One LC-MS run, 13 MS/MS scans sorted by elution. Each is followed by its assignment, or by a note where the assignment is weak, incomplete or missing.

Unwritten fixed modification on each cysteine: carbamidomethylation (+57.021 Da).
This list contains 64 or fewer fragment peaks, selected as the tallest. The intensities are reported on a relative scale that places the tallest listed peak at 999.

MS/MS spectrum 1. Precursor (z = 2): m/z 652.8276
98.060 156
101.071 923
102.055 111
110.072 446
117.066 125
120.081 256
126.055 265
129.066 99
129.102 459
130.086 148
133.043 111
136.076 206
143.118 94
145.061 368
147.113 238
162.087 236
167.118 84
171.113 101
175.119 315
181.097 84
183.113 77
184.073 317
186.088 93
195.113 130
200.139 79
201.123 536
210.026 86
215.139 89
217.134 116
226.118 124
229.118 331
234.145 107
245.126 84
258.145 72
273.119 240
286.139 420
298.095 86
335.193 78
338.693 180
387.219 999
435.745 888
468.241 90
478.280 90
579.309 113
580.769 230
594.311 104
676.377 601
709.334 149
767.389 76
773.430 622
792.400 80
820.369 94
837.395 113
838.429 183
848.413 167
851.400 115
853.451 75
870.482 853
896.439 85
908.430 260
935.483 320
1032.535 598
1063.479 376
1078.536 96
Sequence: unassigned

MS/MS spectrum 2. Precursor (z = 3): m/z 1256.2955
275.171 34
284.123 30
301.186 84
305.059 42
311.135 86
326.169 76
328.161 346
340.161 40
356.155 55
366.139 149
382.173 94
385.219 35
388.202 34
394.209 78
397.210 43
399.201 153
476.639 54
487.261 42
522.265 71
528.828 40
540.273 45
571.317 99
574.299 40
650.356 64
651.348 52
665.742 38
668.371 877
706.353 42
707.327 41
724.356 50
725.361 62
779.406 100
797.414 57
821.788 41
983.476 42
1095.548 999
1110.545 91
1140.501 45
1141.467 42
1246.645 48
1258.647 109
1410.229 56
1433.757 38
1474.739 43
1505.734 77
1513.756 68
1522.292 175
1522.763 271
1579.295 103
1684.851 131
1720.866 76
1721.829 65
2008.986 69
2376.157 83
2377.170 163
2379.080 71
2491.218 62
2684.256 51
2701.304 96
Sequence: AQQAPDLPQNLTAQQRPLAQQETEGQQEPPAQQK
P(correct): 60%
Next best: n/a
Peaks accounted for:
275.171 34 y2
284.123 30 APD internal
301.186 84 ?
305.059 42 ?
311.135 86 b3-NH3
326.169 76 PDL internal
328.161 346 b3
340.161 40 PQN internal
356.155 55 ?
366.139 149 ?
382.173 94 b4-NH3
385.219 35 y3-H2O
388.202 34 ?
394.209 78 PPAQ internal
397.210 43 APDL internal
399.201 153 b4
476.639 54 ?
487.261 42 ?
522.265 71 PPAQQ internal
528.828 40 ?
540.273 45 ?
571.317 99 y5
574.299 40 ?
650.356 64 ?
651.348 52 y6-NH3
665.742 38 ?
668.371 877 y6
706.353 42 b7-H2O
707.327 41 b7-NH3
724.356 50 b7
725.361 62 ?
779.406 100 y7-H2O
797.414 57 y7
821.788 41 ?
983.476 42 ?
1095.548 999 ?
1110.545 91 y10
1140.501 45 ?
1141.467 42 ?
1246.645 48 ?
1258.647 109 ?
1410.229 56 ?
1433.757 38 ?
1474.739 43 ?
1505.734 77 ?
1513.756 68 y27-NH3++
1522.292 175 y27++
1522.763 271 ?
1579.295 103 ?
1684.851 131 y30++
1720.866 76 ?
1721.829 65 ?
2008.986 69 ?
2376.157 83 ?
2377.170 163 ?
2379.080 71 ?
2491.218 62 ?
2684.256 51 ?
2701.304 96 ?

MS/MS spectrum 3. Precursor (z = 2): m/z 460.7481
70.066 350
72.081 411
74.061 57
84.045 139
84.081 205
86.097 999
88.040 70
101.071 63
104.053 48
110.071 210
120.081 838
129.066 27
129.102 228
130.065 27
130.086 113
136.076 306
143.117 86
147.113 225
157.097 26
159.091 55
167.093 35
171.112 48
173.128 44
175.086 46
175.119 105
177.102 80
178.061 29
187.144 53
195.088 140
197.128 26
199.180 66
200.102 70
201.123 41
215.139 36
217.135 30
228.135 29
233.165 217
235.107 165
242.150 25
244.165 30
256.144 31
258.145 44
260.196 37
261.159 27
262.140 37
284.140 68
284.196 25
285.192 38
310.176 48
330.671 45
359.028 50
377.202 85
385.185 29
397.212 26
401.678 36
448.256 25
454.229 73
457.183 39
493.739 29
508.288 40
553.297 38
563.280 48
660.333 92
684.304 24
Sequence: FLPWTEK
P(correct): 50%
Next best: n/a
Peaks accounted for:
70.066 350 imm P
72.081 411 ?
74.061 57 imm T
84.045 139 imm E-H2O
84.081 205 imm K-NH3
86.097 999 imm L/I
88.040 70 ?
101.071 63 ?
104.053 48 ?
110.071 210 ?
120.081 838 imm F
129.066 27 ?
129.102 228 y1-H2O
130.065 27 ?
130.086 113 y1-NH3
136.076 306 ?
143.117 86 ?
147.113 225 y1
157.097 26 ?
159.091 55 imm W
167.093 35 ?
171.112 48 ?
173.128 44 ?
175.086 46 ?
175.119 105 ?
177.102 80 ?
178.061 29 ?
187.144 53 ?
195.088 140 ?
197.128 26 ?
199.180 66 ?
200.102 70 ?
201.123 41 ?
215.139 36 ?
217.135 30 ?
228.135 29 ?
233.165 217 a2
235.107 165 ?
242.150 25 ?
244.165 30 ?
256.144 31 PW-CO internal
258.145 44 y2-H2O
260.196 37 ?
261.159 27 b2
262.140 37 ?
284.140 68 PW internal
284.196 25 ?
285.192 38 ?
310.176 48 ?
330.671 45 y5++
359.028 50 ?
377.202 85 y3
385.185 29 PWT internal
397.212 26 ?
401.678 36 ?
448.256 25 ?
454.229 73 ?
457.183 39 ?
493.739 29 ?
508.288 40 ?
553.297 38 ?
563.280 48 y4
660.333 92 y5
684.304 24 ?

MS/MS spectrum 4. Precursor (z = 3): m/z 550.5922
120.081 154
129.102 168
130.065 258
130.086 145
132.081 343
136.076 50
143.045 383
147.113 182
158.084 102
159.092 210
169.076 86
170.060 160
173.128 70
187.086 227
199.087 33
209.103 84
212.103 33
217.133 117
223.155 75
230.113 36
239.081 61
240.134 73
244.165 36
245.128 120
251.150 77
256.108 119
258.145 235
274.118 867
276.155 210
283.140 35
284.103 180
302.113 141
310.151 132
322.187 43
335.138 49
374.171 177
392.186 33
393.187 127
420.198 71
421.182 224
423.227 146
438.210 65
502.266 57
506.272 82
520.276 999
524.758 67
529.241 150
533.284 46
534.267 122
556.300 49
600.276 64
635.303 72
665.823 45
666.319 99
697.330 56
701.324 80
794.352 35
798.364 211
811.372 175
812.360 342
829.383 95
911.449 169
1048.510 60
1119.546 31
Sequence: no confident match

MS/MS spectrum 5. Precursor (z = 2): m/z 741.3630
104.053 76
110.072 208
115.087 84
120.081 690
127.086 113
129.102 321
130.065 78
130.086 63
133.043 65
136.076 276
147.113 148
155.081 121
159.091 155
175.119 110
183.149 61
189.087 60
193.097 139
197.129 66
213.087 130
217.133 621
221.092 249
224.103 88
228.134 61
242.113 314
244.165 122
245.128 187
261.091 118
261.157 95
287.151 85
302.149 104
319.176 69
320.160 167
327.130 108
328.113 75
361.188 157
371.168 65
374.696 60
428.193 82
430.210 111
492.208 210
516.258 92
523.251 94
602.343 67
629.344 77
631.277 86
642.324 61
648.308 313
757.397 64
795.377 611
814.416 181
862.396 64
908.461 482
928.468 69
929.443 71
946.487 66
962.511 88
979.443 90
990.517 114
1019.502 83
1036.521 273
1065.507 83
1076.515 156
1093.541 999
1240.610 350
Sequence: not identified

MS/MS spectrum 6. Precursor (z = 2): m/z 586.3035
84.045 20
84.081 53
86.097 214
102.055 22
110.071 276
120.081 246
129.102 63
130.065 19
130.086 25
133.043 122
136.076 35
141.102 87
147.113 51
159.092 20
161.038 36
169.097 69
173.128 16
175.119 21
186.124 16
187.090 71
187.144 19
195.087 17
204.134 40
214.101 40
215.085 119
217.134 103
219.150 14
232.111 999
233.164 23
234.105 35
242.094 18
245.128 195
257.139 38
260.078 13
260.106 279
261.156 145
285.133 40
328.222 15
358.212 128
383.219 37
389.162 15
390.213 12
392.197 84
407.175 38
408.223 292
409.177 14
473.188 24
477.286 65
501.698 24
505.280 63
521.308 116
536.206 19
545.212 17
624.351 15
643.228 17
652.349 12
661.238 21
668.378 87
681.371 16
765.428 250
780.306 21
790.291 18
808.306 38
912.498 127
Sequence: no confident match

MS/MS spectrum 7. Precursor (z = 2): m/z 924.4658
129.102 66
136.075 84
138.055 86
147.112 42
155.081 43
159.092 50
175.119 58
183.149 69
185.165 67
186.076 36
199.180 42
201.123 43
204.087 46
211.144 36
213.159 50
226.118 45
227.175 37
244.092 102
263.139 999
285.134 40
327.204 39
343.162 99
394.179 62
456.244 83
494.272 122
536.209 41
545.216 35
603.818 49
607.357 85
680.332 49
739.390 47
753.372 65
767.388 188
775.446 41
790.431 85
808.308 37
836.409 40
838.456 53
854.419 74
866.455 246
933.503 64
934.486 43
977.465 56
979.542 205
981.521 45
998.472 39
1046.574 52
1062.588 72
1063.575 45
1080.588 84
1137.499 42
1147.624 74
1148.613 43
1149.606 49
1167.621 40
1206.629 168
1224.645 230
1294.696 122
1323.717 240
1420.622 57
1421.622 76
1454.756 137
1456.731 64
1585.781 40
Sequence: no confident match

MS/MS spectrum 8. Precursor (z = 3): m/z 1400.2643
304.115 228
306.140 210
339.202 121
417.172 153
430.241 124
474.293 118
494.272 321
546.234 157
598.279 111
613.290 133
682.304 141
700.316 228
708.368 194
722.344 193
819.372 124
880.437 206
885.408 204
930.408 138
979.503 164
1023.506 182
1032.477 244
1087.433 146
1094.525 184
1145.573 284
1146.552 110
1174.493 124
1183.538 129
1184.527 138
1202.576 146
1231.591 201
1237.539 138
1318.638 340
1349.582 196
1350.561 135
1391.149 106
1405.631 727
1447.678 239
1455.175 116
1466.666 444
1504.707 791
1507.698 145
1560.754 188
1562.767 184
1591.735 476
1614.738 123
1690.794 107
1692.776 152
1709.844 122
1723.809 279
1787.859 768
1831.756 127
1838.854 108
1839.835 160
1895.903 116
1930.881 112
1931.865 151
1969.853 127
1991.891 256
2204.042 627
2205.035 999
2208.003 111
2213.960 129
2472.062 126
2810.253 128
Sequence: no reliable match

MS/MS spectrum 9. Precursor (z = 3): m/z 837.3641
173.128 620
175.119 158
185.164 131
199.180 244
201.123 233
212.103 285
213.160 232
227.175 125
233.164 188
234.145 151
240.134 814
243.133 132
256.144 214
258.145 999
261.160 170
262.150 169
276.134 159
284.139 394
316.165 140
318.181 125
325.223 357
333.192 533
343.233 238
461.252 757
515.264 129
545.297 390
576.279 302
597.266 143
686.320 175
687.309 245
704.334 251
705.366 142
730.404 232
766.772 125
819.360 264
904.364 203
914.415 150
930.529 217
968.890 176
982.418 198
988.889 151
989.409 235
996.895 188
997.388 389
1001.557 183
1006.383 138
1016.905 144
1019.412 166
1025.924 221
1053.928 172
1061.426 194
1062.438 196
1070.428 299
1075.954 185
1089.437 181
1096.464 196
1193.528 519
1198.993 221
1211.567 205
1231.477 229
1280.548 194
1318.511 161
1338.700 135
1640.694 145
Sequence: none found

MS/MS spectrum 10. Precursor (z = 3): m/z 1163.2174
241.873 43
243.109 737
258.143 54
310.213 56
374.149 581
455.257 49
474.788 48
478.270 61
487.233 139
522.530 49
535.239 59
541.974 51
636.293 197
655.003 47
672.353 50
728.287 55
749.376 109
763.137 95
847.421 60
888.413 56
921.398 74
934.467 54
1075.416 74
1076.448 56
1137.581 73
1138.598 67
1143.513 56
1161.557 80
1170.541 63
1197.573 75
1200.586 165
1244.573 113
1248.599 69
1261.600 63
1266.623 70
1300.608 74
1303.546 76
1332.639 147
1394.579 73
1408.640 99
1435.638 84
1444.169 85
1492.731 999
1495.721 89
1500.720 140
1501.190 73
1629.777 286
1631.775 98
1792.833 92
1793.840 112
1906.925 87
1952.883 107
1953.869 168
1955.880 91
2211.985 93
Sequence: no peptide assigned
Some peaks fit a peptide that may have been co-isolated: NQMILANTLFQCVCYHPEEFQIITSGTDR, charge 3, m/z 1162.55; its peaks: b2 243.11, b3 374.15, b4 487.23, y6 636.29, y7 749.38, y13 1492.73, y14 1629.78, y16 1952.88, y18 2211.99

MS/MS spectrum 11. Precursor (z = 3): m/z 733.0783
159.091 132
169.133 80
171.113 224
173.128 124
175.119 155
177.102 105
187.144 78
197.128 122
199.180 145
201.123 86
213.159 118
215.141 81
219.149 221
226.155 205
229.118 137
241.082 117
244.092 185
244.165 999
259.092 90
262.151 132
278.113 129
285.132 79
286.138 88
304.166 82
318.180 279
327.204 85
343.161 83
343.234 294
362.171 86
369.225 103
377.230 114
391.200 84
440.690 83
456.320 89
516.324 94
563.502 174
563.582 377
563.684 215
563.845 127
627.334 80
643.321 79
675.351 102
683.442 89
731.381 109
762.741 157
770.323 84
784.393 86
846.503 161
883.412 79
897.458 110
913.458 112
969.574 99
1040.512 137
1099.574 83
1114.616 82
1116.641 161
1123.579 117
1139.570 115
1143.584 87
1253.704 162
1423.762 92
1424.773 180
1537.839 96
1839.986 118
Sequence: no reliable match

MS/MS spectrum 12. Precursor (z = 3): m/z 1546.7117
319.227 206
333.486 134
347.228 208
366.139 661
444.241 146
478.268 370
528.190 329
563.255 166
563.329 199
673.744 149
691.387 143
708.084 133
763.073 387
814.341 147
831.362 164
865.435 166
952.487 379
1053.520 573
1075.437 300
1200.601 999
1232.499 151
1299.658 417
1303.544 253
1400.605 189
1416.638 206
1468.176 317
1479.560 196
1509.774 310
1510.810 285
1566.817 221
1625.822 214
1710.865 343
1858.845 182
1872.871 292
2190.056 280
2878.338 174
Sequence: no reliable match

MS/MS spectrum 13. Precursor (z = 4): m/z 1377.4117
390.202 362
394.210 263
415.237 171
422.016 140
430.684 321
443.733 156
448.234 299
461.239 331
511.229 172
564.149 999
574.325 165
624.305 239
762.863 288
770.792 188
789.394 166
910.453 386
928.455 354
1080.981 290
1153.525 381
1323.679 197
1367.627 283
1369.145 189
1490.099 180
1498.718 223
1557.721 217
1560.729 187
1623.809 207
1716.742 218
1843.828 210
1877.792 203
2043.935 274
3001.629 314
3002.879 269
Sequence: unidentified

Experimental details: organism=Ovis aries. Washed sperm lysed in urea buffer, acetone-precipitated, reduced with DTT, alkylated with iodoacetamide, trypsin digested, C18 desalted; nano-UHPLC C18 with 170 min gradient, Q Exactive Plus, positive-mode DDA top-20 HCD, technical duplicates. Sample conditions: strain: hair sheep. The digesting enzyme was trypsin. Note that the instrument was Q Exactive Plus.